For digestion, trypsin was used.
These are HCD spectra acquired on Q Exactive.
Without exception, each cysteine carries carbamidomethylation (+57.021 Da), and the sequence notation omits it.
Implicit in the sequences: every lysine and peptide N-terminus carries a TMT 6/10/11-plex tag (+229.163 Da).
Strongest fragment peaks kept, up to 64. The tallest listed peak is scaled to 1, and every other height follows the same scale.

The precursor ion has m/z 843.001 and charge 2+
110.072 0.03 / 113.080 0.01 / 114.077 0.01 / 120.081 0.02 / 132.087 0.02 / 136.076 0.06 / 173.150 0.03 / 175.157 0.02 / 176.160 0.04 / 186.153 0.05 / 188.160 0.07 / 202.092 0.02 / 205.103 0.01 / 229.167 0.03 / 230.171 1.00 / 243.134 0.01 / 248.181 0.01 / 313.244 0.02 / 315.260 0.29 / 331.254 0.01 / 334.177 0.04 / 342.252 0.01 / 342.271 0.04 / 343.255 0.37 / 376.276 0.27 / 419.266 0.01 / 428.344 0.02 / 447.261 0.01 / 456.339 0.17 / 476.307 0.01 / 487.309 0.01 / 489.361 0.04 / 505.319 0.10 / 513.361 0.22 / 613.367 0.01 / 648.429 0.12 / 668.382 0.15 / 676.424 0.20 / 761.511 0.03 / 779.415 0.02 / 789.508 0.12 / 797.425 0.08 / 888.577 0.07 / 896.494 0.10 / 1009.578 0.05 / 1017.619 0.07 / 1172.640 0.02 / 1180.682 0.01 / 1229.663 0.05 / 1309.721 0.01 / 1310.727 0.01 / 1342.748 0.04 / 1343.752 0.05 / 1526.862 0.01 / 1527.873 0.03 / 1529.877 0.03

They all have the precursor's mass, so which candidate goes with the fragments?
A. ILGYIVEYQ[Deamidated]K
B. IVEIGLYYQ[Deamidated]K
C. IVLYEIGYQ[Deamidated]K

Selected: A, ILGYIVEYQ[Deamidated]K. The number of matched b and y ions is 18 for A, 8 for B and 8 for C.

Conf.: firm
Assignments:
y_1 376.276
y_2 505.319
y_3 668.382
y_4 797.425
y_5 896.494
y_6 1009.578
y_7 1172.640
y_8 1229.663
y_9 1342.748
b_1 343.255
b_2 456.339
b_3 513.361
b_4 676.424
b_5 789.508
b_6 888.577
b_7 1017.619
b_8 1180.682
b_9 1309.721
y_2-H2O 487.309
y_4-H2O 779.415
a_1 315.260
a_2 428.344
a_4 648.429
a_5 761.511
int(LGY) 334.177
int(LGYI) 447.261
imm. Y 136.076
whole tag 230.171
b_9+i 1310.727
y_9+i 1343.752